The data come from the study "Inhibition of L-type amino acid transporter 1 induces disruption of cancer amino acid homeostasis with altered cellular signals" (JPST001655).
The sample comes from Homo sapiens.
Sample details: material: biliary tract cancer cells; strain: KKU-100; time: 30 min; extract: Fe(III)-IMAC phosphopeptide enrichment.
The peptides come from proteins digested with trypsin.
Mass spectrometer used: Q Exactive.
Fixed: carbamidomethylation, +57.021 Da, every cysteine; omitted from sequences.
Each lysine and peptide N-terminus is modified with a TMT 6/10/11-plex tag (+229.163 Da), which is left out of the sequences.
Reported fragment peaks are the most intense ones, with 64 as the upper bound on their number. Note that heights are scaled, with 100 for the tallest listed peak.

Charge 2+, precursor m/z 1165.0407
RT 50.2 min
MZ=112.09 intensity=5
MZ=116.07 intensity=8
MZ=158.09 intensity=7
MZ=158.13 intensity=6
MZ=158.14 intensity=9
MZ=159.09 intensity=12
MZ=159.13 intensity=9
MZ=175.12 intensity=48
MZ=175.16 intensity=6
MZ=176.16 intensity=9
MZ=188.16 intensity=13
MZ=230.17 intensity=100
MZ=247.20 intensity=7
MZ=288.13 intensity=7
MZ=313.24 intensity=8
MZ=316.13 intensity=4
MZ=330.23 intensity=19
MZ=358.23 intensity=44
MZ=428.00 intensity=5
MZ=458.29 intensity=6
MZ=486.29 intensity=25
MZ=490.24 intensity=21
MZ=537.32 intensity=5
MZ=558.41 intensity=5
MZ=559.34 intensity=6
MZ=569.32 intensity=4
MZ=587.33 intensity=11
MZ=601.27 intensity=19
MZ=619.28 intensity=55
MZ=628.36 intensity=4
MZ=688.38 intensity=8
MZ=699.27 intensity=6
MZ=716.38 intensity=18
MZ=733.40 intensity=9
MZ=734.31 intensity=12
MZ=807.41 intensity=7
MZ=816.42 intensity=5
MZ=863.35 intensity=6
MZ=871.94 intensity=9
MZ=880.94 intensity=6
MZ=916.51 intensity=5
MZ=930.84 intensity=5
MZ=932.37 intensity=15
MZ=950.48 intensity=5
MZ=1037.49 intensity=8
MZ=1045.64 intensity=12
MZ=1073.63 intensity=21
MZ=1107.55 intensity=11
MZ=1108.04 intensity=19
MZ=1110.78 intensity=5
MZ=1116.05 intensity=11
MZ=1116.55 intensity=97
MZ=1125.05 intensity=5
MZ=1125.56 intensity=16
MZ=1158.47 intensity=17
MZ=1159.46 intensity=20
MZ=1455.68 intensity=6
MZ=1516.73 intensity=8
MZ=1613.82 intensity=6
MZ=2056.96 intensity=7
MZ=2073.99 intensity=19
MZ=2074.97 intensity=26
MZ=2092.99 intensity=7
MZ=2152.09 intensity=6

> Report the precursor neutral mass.
2328.067 Da = 2 × (m/z − 1.00728).

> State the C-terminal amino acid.
Arginine, symbol R.

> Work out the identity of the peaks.
- y1, 175.12
- y3, 490.24
- y4, 619.28
- y5, 734.31
- y6, 863.35
- b1, 358.23
- b2, 486.29
- b3, 587.33
- b4, 716.38
- b5, 1073.63
- y1-NH3, 158.09
- y4-H2O, 601.27
- y7-H3PO4, 932.37
- y9-H3PO4, 1158.47
- b3-H2O, 569.32
- a1, 330.23
- a2, 458.29
- a3, 559.34
- a4, 688.38
- a5, 1045.64
- precursor-H3PO4 2+, 1116.05
- internal EW-CO, 288.13
- internal EW, 316.13
- imm R-NH3, 112.09
- imm W, 159.09
- whole tag, 230.17

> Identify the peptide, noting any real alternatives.
QQTEKPES[+79.9663]EDEWER (confident)